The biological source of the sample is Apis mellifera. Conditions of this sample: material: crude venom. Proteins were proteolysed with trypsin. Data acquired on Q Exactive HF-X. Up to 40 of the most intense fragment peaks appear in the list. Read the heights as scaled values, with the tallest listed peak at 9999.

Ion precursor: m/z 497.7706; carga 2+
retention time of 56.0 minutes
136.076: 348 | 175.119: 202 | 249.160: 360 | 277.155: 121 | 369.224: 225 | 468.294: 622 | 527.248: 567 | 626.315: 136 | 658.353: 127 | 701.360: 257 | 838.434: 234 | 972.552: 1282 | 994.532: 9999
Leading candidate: YIIDVPPR + a sodium ion in place of a proton (+21.982 Da) (site open), strong
Measured neutral mass: 993.527 Da
Interpreted peaks: {"136.076": "imm(Y)", "175.119": "y1", "249.160": "a2", "277.155": "b2", "369.224": "y3", "468.294": "y4", "527.248": "b4", "626.315": "b5", "701.360": "y6-NH3", "994.532": "p"}